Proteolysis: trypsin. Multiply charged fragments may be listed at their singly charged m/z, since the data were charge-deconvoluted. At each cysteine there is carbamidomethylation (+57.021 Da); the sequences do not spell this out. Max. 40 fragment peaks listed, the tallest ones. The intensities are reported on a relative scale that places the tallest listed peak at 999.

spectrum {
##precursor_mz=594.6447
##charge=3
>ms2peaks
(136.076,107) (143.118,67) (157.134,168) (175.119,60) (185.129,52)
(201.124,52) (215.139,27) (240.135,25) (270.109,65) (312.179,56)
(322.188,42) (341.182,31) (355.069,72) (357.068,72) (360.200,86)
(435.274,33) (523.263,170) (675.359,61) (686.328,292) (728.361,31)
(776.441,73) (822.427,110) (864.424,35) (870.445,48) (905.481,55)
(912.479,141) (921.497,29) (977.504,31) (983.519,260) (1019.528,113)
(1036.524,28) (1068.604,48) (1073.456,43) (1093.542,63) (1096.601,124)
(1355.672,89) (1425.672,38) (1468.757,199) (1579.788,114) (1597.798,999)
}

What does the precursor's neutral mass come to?
The calculation (m/z − 1.00728) × 3 returns 1780.912 Da.

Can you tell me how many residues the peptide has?
It contains 15 residues.

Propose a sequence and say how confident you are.
#1 AIELVRDDAIYYANR 0.99

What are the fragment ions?
136.08  immonium Y
157.13  a(2)
175.12  y(1)
185.13  b(2)
360.20  y(3)
523.26  y(4)
686.33  y(5)
870.45  y(7)
912.48  b(8)
983.52  b(9)
1068.60  a(10)
1096.60  b(10)
1355.67  y(11)
1468.76  y(12)
1579.79  y(13)-H2O
1597.80  y(13)

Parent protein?
RNA polymerase II-associated protein 3 (LOC113502366, A0A7E5WHS3, Trichoplusia ni), residues 143 to 157.

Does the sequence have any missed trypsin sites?
The enzyme failed to cut after R6, giving a count of 1.

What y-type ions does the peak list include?
y1, y3, y4, y5, y7, y11, y12 and y13.